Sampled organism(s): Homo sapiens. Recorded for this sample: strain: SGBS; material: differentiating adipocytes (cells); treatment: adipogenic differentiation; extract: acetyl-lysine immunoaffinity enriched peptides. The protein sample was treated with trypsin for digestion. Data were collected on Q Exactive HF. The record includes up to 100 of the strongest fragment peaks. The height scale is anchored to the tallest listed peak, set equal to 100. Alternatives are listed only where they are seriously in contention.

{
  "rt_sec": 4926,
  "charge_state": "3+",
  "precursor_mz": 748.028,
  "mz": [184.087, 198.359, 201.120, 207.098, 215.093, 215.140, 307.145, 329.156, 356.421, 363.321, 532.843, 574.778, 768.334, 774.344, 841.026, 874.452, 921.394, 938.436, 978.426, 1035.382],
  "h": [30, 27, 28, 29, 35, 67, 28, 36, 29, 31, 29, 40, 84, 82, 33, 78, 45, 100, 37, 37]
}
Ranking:
1) TPGSTC[+57.0215]AVFGLGGVGLSAVM[+15.9949]GC[+57.0215]K [low, 60%]
Precursor neutral mass: 2241.062 Da
Assignments: y2 at 307.145, y7 at 768.334, b8 at 774.344, b9 at 921.394, y9 at 938.436, b10 at 978.426